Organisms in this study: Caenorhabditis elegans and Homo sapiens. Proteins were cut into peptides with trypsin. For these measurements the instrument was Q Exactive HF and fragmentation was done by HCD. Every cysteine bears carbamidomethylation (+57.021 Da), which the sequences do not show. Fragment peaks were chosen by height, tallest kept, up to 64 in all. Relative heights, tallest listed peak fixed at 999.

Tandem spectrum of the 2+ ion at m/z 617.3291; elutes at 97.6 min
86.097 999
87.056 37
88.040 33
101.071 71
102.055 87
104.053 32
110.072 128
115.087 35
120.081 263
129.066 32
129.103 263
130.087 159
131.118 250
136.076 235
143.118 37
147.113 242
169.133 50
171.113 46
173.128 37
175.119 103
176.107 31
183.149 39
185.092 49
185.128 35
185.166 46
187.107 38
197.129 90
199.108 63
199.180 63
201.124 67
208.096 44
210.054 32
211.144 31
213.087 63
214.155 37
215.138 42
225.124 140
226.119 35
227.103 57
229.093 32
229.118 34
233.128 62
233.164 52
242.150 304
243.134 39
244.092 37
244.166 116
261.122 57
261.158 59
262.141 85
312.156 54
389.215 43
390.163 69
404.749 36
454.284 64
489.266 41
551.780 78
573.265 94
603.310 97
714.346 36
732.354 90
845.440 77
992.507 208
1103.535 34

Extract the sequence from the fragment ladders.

For precursor m/z 617.3291 and charge 2+: neutral mass 1232.644 Da.

y ladder from the C-terminus, baseline water + proton = 19.018:
y1 147.113: +128.095 = K
y2 262.141: +115.028 = D
y4 489.266: +227.125 = perhaps A + R, or L/I + N, or Q + V (order unknown)
y5 603.310: +114.044 = N
y6 732.354: +129.044 = E
y7 845.440: +113.086 = L/I
y8 992.507: +147.067 = F
Mass difference, last y ion to MH+: 241.14 = perhaps L/I + Q (order unknown)

b ions in order from the N-terminus, measured from a proton (1.007):
b2 242.150: +241.143 = perhaps L/I + Q (order unknown)
b3 389.215: +147.065 = F

From these steps alone: [241.143 Da]FLEN[227.125 Da]DK. Mass does not tell L from I, so L stands for either.

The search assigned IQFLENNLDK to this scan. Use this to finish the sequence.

IQ accounts for the 241.143 gap (calc. 241.143).
NL accounts for the 227.125 gap (calc. 227.127).
Its calculated mass is 1232.640 Da, and the precursor gives 1232.644.

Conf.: secure
Assigned peaks: 86.097 [immonium L/I], 87.056 [immonium N], 88.040 [immonium D], 101.071 [immonium Q], 102.055 [immonium E], 120.081 [immonium F], 129.103 [y1-H2O+], 130.087 [y1-NH3+], 147.113 [y1+], 201.124 [internal-LD-CO], 214.155 [a2+], 215.138 [internal-LE-CO], 225.124 [b2-NH3+], 229.093 [internal-NN], 229.118 [internal-LD], 233.164 [internal-FL-CO], 242.150 [b2+], 243.134 [internal-LE], 244.092 [internal-EN], 261.158 [internal-FL], 262.141 [y2+], 389.215 [b3+], 489.266 [y4+], 551.780 [y9-H2O++], 603.310 [y5+], 714.346 [y6-H2O+], 732.354 [y6+], 845.440 [y7+], 992.507 [y8+], 1103.535 [y9-NH3+]